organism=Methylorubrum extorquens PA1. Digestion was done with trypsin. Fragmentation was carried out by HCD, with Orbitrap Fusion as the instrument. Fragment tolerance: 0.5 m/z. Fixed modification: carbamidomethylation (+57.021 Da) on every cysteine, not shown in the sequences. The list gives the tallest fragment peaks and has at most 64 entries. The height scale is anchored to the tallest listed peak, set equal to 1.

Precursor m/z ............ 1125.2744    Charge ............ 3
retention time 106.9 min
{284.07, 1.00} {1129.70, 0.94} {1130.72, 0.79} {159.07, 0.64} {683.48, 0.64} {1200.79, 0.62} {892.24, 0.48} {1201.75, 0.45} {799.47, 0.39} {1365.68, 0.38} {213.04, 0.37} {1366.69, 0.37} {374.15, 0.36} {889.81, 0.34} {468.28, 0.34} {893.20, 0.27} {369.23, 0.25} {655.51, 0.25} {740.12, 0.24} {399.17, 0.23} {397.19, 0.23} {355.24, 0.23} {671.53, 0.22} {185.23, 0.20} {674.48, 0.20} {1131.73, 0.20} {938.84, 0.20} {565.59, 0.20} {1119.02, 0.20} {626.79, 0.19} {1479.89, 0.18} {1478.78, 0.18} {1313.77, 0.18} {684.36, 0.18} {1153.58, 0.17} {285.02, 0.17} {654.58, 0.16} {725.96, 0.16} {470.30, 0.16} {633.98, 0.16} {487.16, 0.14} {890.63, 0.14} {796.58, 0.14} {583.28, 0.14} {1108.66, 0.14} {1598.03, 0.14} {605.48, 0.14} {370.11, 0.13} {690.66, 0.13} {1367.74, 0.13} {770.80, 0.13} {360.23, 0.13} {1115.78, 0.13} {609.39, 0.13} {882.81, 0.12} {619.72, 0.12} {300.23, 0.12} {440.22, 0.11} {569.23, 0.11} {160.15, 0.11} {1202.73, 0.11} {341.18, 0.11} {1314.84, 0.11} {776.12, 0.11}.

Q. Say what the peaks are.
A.
| m/z | ion |
|---|---|
| 284.07 | b3 |
| 1129.70 | y10 |
| 1130.72 | y10 M+1 |
| 159.07 | imm. W |
| 683.48 | b14++ |
| 1200.79 | y11 |
| 892.24 | y16++ |
| 1201.75 | y11 M+1 |
| 1365.68 | b14 |
| 213.04 | b2 |
| 1366.69 | b14 M+1 |
| 374.15 | y3 |
| 889.81 | b17++ |
| 740.12 | b15++ |
| 355.24 | b4 |
| 671.53 | y6 |
| 185.23 | a2 |
| 565.59 | y10++ |
| 1479.89 | b15 M+1 |
| 1478.78 | b15 |
| 1313.77 | y12 |
| 470.30 | y4-NH3 |
| 487.16 | y4 |
| 796.58 | b16++ |
| 1108.66 | b11 |
| 569.23 | b6 |
| 1314.84 | y12 M+1 |

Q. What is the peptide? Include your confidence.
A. LVAATIEASHDEAGIIWPDAIAPFDVALINLK (confident)